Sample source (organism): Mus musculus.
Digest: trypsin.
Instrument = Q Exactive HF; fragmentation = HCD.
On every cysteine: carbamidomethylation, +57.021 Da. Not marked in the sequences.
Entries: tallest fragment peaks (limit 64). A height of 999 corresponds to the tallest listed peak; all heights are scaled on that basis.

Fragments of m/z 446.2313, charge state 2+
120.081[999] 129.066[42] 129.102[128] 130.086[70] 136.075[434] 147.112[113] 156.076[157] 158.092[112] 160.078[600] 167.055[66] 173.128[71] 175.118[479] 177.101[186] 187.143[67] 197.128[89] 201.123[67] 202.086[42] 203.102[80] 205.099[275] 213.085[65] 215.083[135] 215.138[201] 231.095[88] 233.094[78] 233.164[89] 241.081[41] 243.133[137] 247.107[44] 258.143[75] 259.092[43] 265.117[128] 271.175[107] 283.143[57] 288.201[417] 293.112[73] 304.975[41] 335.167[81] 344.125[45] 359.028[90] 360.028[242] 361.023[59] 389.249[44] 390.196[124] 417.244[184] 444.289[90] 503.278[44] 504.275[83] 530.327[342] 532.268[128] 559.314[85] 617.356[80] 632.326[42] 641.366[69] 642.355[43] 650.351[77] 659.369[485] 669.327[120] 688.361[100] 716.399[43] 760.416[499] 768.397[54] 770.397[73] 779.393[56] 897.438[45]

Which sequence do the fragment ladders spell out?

Charge 2+ and m/z 446.2313 put the neutral mass of the precursor at 890.448 Da.

y series, read from the C-terminus, starting from water plus a proton (19.018):
y1 175.118: +156.100 = R
y2 288.201: +113.083 = L/I
y3 417.244: +129.043 = E
y4 530.327: +113.083 = L/I
y5 659.369: +129.042 = E
y6 760.416: +101.047 = T
Step from the final y ion to the whole peptide (MH+): 131.04 = M

Record: peptide MTELELR, matched; mass 890.453 Da, calculated. The mass differences alone cannot distinguish L from I.

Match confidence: 0.99
Interpreted peaks: 760.416 y(6), 659.369 y(5), 175.118 y(1), 288.201 y(2), 530.327 y(4), 205.099 a(2), 417.244 y(3), 215.083 b(2)-H2O, 158.092 y(1)-NH3, 271.175 y(2)-NH3, 233.094 b(2), 344.125 b(3)-H2O
Further peaks fit a co-eluting peptide: FYEEVHDLER, charge 3, m/z 446.21; its peaks: 532.268 y(4), 669.327 y(5), 768.397 y(6), 897.438 y(7)